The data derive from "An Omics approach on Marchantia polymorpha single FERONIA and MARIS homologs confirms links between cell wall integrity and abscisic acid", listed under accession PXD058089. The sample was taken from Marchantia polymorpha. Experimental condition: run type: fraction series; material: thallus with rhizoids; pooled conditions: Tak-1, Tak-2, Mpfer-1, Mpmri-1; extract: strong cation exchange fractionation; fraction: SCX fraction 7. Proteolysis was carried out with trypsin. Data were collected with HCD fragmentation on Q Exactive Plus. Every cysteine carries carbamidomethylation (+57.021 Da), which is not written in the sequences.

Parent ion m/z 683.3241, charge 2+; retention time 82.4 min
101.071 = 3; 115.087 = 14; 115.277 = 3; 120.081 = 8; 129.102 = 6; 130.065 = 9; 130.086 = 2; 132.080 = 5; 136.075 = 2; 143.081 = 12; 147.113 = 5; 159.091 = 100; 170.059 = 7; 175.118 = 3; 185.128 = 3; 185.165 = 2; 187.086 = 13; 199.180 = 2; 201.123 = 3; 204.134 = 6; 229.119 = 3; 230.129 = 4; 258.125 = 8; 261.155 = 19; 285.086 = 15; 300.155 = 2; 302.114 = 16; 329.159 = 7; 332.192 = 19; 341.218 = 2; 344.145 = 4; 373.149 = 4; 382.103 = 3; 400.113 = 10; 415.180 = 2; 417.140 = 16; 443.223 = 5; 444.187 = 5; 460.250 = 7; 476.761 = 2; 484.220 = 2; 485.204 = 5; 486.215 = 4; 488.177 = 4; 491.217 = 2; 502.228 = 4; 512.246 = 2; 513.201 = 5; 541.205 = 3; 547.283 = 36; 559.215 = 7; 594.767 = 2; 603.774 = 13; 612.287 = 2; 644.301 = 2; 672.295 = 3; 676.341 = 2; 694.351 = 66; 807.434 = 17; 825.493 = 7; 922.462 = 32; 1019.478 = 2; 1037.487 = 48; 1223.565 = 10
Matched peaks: 147.11 [y1 +K] | 204.13 [y2 +G] | 261.16 [y3 +G] | 332.19 [y4 +A] | 460.25 [y5 +Q] | 547.28 [y6 +S] | 694.35 [y7 +F] | 807.43 [y8 +I] | 922.46 [y9 +D] | 1037.49 [y10 +D] | 1223.57 [y11 +W] | 612.29 [y11^2+] | 143.08 [b2 +AA] | 329.16 [b3 +W] | 444.19 [b4 +D] | 559.22 [b5 +D] | 672.30 [b6 +I] | 129.10 [y1-H2O] | 130.09 [y1-NH3] | 443.22 [y5-NH3] | 676.34 [y7-H2O] | 1019.48 [y10-H2O] | 603.77 [y11-NH3^2+] | 541.21 [b5-H2O] | 115.09 [a2] | 644.30 [a6] | 201.12 [internal DI-CO] | 229.12 [internal DI] | 230.13 [internal AW-CO] | 258.13 [internal AW] | 302.11 [internal WD] | 344.15 [internal DDI] | 373.15 [internal AWD] | 417.14 [internal WDD] | 488.18 [internal AWDD] | 101.07 [Q immonium] | 120.08 [F immonium] | 159.09 [W immonium]
Best match: AAWDDIFSQAGGK (almost certain)
Mods: none | Molecular formula: C61H88N16O20 | Theoretical neutral mass: 1364.6361 Da | Matched intensity: 82% | Cleavages seen: 11 of 12